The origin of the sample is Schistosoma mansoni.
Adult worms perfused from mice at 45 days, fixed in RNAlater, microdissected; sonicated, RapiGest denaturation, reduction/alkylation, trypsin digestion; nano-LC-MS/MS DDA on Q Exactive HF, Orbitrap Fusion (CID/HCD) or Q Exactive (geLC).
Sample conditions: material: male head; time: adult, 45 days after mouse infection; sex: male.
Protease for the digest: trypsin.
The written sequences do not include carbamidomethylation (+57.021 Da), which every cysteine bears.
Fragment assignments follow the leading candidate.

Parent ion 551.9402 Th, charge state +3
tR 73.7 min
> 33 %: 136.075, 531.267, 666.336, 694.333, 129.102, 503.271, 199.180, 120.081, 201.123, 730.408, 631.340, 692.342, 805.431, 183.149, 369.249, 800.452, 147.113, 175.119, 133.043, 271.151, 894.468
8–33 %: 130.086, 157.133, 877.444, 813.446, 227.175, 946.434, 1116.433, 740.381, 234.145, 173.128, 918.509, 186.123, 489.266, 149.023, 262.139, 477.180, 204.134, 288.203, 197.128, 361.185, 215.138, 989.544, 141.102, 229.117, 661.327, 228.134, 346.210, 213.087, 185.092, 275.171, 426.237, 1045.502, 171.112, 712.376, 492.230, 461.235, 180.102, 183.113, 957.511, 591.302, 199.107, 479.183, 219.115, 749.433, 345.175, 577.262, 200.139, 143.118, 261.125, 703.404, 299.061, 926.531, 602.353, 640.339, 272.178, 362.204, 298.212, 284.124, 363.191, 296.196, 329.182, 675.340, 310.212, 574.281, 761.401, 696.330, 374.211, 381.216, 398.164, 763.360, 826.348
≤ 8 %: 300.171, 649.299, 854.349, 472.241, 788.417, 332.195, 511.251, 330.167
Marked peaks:
mz,ion
147.113,y1
262.139,y2
489.266,y4
602.353,y5
703.404,y6
800.452,y7
692.342,y11++
271.151,b2
531.267,b4
694.333,b5
854.349,b6
129.102,y1-H2O
130.086,y1-NH3
472.241,y4-NH3
503.271,a4
666.336,a5
329.182,int TIN
426.237,int PTIN
133.043,immonium C(cam)
136.075,immonium Y
Proposed peptide: RNPYYCPTINLDK - 99%
Modifications: only the fixed ones | Elemental formula: C73H112N20O22S | Theoretical neutral mass: 1652.7981 Da | Matched intensity: 36% | Bond coverage: 9 of 12 | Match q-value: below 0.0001 | Protein: Large ribosomal subunit protein uL15 (A0A5K4F6K1) | Precursor neutral mass: 1652.799 Da